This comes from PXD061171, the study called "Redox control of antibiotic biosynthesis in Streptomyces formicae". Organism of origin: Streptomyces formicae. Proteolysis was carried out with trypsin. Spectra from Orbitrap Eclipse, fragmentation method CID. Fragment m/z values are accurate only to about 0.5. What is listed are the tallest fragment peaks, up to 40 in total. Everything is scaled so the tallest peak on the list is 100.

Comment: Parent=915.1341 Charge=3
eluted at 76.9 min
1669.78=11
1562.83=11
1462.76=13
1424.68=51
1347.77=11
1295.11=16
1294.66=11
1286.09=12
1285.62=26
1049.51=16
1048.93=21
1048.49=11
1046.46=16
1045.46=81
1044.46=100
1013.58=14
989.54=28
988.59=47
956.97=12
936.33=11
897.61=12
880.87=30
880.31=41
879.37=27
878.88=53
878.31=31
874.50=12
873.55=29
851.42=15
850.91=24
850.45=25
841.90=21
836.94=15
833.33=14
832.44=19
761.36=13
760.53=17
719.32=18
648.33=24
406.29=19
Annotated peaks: 648.33 y5 | 719.32 y6 +A | 832.44 y7 +I | 1044.46 y9 +PD | 878.88 y16²⁺ | 936.33 y17²⁺ +D | 760.53 b5 | 873.55 b6 +L | 988.59 b7 +D | 1562.83 b13 | 850.45 b14²⁺ +H | 956.97 b16²⁺ +PD | 1048.93 b18²⁺ +IA | 1285.62 b22²⁺ | 841.90 b14-H2O²⁺ or b14-NH3²⁺ | 874.50 b6 isotope | 989.54 b7 isotope | 1045.46 y9 isotope
Suggested sequence: (+304.21)-VTVGVLDSGVDDTHPDIAPNFDR [90%]
Modifications: a TMTpro tag on the N-terminus; Theoretical neutral mass: 2742.3785 Da; Cleavages seen: 9 of 22; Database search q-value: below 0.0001; Source protein: Secreted subtilisin-like protease (KY5_1732, A0A291Q4P7); Position in protein: 185-207; Neutral mass: 2742.380 Da